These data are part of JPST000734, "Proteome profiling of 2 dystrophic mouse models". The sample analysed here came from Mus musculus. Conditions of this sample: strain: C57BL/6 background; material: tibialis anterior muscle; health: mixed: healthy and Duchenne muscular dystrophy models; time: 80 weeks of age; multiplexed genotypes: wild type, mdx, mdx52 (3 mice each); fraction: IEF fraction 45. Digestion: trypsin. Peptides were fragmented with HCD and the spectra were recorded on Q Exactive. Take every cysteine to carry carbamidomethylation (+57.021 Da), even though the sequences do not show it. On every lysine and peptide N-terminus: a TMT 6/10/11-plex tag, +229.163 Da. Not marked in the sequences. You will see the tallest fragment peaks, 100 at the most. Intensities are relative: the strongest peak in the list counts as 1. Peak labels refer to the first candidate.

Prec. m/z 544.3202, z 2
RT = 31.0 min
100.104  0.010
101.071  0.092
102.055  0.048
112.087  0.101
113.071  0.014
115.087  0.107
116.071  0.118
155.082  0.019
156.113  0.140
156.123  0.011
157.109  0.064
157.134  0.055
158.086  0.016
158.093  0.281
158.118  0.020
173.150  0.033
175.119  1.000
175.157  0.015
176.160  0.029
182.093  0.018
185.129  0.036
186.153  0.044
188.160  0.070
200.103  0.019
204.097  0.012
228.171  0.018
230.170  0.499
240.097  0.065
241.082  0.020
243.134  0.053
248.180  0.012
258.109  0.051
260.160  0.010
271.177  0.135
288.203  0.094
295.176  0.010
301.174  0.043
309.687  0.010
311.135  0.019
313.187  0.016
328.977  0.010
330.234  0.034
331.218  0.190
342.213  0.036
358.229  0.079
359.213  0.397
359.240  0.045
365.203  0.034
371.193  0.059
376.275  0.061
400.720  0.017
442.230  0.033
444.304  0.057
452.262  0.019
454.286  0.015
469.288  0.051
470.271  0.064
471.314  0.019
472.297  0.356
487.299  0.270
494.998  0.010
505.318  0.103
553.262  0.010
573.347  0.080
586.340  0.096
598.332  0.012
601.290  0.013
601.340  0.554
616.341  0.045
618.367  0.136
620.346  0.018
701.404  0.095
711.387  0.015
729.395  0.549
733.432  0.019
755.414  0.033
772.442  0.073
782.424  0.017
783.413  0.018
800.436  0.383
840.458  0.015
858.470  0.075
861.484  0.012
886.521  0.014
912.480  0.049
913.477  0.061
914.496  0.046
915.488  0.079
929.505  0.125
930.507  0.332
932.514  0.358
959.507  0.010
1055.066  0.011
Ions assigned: y1 +R at 175.12, y2 +L at 288.20, y3 +A at 359.24, y4 +Q at 487.30, y5 +E at 616.34, b1 +E at 359.21, b2 +L at 472.30, b3 +E at 601.34, b4 +Q at 729.40, b5 +A at 800.44, y1-H2O at 157.11, y1-NH3 at 158.09, y2-NH3 at 271.18, y3-NH3 at 342.21, y4-H2O at 469.29, y4-NH3 at 470.27, y5-H2O at 598.33, b2-H2O at 454.29, b4-H2O at 711.39, b5-H2O at 782.42, b5-NH3 at 783.41, a1 at 331.22, a2 at 444.30, a3 at 573.35, a4 at 701.40, a5 at 772.44, int. AL-CO at 157.13, int. AL at 185.13, int. QA at 200.10, int. EQ-H2O at 240.10, int. LE at 243.13, int. EQ at 258.11, int. QAL at 313.19, int. LEQ at 371.19, int. LEQA at 442.23, Q immonium at 101.07, E immonium at 102.06, R-NH3 immonium at 112.09, tag ion at 230.17
Sequence: ELEQALR (near certain, 98%)
Elemental formula: C44[13C]4H83N12[15N]O15
Mass error: +2.1 ppm
Matched intensity: 69%
Neutral mass: 1086.626 Da